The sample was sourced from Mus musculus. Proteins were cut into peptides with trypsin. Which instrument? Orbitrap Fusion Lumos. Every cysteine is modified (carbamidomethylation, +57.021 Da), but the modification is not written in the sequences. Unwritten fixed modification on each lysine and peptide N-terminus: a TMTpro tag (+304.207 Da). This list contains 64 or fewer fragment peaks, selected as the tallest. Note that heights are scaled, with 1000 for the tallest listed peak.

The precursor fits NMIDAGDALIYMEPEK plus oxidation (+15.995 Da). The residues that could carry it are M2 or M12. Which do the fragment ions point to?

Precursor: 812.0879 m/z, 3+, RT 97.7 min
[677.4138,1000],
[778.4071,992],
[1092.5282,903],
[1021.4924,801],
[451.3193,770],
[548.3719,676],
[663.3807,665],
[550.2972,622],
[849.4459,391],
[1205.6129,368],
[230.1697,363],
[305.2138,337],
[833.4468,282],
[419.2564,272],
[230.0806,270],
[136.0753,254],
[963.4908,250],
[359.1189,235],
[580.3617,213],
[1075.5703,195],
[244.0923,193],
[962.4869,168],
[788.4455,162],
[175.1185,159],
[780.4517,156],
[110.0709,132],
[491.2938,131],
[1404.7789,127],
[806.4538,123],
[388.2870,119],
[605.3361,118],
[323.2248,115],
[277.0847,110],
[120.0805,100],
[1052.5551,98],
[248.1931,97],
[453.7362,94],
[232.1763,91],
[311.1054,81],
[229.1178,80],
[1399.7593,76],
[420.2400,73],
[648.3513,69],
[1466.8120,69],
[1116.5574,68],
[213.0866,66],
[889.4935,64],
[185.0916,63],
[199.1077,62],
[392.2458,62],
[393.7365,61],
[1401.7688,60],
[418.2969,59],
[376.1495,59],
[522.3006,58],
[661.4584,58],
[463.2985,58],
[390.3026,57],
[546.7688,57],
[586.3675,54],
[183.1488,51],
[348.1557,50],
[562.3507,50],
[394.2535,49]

Ion evidence (b4 at 778.4071, b7 at 1021.4924 and b8 at 1092.5282) fits M12, not M2. Position of the modification: M12. Written out: NMIDAGDALIYM[+15.9949]EPEK.

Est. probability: 0.99
Matched peaks: y1 (451.3193) | y2 (580.3617) | y3 (677.4138) | y4 (806.4538) | y6 (1116.5574) | b1 (419.2564) | b2 (550.2972) | b3 (663.3807) | b4 (778.4071) | b5 (849.4459) | b7 (1021.4924) | b8 (1092.5282) | b9 (1205.6129) | y2-H2O (562.3507) | y4-H2O (788.4455) | y5-CH4SO (889.4935) | y6-CH4SO (1052.5551) | a2 (522.3006) | int(ID) (229.1178) | int(DAG) (244.0923) | int(M[+15.9949]E) (277.0847) | int(YM[+15.9949]) (311.1054) | int(DAGD) (359.1189) | Y immonium (136.0753) | intact tag (305.2138)
Probable co-eluting peptide: WNLDELPK (2+, m/z 811.97): y2 (548.3719) | b2 (605.3361) | y3 (661.4584) | b4 (833.4468) | b5 (962.4869) | b6 (1075.5703)